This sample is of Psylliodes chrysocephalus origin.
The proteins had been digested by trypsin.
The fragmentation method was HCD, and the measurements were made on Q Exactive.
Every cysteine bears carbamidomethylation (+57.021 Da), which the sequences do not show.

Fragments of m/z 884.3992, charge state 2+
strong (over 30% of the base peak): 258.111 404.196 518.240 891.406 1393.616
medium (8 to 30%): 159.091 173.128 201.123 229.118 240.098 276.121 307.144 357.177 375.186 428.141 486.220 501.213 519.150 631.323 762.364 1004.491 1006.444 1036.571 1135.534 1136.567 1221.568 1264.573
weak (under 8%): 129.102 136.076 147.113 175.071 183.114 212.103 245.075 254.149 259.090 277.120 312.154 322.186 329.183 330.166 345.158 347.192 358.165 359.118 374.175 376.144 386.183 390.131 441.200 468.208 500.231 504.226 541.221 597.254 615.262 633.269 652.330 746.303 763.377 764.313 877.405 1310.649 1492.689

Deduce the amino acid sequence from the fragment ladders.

Precursor m/z 884.3992 at 2+ works out to 1766.784 Da neutral mass.

For the y series, read from the C-terminus and start from water plus a proton (19.018):
y1 147.113: +128.095 = K
y2 307.144: +160.031 = C(+57.02)
y3 404.196: +97.052 = P
y4 518.240: +114.044 = N
y5 631.323: +113.083 = L/I
y6 762.364: +131.041 = M
y7 891.406: +129.042 = E
y8 1004.491: +113.085 = L/I
y9 1135.534: +131.043 = M
y10 1264.573: +129.039 = E
y11 1393.616: +129.043 = E
y12 1492.689: +99.073 = V
The whole peptide (MH+) lies 275.10 above the last y ion, matching a gap consistent with M(+15.99) + Q

b-ion series, N-terminus onward, starting at 1.007 (a proton):
b2 175.071: +174.064 = maybe S + S
b3 276.121: +101.050 = T
b4 375.186: +99.065 = V
b5 504.226: +129.040 = E
b6 633.269: +129.043 = E
b7 764.313: +131.044 = M
b8 877.405: +113.092 = L/I
b9 1006.444: +129.039 = E

From these steps alone: [174.064 Da]TVEEMLEMLNPCK. Each L may be isoleucine.

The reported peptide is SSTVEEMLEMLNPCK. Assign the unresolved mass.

174.064 = SS (calculated 174.064)
The whole peptide comes to 1766.789 Da, against 1766.784 measured.

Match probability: 0.99
Peak assignments: [(129.102, "y1-H2O"), (147.113, "y1"), (173.128, "internal TV-CO"), (175.071, "b2"), (183.114, "internal TV-H2O"), (201.123, "internal TV"), (212.103, "internal NP"), (229.118, "internal VE"), (258.111, "b3-H2O"), (259.090, "internal EE"), (276.121, "b3"), (307.144, "y2"), (312.154, "internal TVE-H2O"), (330.166, "internal TVE"), (347.192, "a4"), (357.177, "b4-H2O"), (374.175, "internal EML"), (375.186, "b4"), (386.183, "y3-H2O"), (390.131, "internal EEM"), (404.196, "y3"), (486.220, "b5-H2O"), (500.231, "y4-H2O"), (501.213, "y4-NH3"), (504.226, "b5"), (518.240, "y4"), (615.262, "b6-H2O"), (631.323, "y5"), (633.269, "b6"), (746.303, "b7-H2O"), (762.364, "y6"), (764.313, "b7"), (877.405, "b8"), (891.406, "y7"), (1004.491, "y8"), (1006.444, "b9"), (1135.534, "y9"), (1264.573, "y10"), (1393.616, "y11"), (1492.689, "y12")]